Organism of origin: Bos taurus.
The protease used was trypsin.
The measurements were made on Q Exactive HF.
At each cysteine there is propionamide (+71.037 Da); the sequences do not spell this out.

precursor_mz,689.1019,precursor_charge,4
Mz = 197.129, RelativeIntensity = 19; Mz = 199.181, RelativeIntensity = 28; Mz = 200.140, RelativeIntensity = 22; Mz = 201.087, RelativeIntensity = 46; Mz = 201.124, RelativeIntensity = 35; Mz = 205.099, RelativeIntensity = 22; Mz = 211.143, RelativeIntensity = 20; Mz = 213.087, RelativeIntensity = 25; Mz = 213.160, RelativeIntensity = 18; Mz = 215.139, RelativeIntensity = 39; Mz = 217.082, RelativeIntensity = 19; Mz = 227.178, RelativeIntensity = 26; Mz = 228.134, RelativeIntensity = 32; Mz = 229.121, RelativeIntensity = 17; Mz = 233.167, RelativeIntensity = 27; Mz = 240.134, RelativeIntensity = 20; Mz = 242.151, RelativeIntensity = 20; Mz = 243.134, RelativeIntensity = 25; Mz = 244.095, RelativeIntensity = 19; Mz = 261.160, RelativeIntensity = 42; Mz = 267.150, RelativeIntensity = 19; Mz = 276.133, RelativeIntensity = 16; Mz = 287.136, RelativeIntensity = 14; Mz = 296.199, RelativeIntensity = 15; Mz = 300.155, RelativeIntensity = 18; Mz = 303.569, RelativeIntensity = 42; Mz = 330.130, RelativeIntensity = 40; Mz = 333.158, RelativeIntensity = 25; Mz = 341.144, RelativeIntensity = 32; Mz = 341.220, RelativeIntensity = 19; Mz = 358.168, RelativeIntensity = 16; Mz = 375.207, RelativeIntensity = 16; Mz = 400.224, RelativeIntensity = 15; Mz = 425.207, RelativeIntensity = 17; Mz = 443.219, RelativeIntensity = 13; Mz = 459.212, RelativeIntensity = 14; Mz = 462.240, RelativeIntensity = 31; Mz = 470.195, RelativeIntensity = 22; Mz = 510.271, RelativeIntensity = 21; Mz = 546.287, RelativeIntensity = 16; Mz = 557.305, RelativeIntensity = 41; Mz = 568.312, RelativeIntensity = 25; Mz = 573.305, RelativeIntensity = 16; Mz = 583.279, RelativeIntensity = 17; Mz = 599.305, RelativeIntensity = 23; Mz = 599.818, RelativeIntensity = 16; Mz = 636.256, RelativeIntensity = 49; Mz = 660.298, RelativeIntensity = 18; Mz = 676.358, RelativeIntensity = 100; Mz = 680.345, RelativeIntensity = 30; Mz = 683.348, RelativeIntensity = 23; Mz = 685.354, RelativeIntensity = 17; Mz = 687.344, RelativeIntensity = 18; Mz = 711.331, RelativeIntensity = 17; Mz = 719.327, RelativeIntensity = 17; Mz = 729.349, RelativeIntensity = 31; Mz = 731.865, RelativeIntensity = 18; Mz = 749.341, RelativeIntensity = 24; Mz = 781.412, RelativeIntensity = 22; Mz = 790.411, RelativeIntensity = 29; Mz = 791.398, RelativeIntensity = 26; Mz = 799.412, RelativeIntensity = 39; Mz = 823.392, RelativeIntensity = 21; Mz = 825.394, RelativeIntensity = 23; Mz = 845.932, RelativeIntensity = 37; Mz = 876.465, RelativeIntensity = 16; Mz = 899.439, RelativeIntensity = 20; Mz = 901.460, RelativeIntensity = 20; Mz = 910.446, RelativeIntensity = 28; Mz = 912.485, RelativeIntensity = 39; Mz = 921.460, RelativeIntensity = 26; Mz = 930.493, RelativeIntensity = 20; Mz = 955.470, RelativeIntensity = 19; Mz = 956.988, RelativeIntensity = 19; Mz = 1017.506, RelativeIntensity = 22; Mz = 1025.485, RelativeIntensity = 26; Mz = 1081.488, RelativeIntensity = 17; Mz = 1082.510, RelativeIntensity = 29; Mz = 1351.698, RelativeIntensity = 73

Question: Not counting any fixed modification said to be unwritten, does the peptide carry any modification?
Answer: No, there is none to report.

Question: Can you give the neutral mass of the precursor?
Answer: 2752.378 Da [(m/z − 1.00728) × 4].

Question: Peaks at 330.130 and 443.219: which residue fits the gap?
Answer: With a residue mass of 113.084, leucine or isoleucine (L/I) matches the gap of 113.089.

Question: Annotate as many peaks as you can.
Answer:
375.207,y3 +PMK
462.240,y4 +S
599.305,y5 +H
300.155,y5++
799.412,y7 +LS
912.485,y8 +I
1351.698,y12
676.358,y12++
790.411,y14++ +VE
201.087,b2 +AE
330.130,b3 +E
443.219,b4 +L
729.349,b7 +SAQ
899.439,b9 +LG
781.412,y7-H2O
731.865,y13-H2O++
845.932,y15-NH3++
425.207,b4-H2O
583.279,b6-H2O
711.331,b7-H2O
825.394,b8-NH3
287.136,int(SAQ)
333.158,int(GFQ)
341.144,int(PDQ)
341.220,int(QVI)
459.212,int(EELS)

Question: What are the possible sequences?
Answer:
* AEELSAQLGFQVEPDQVILSHSPMK (99%)

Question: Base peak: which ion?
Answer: The annotation at m/z 676.358 is y12++, which stands for the last 12 residues (PDQVILSHSPMK), charge 2+.

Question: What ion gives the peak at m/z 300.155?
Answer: m/z 300.155 is assigned as y5++, that is, the last 5 residues (HSPMK), charge 2+.

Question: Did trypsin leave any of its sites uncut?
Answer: No missed sites.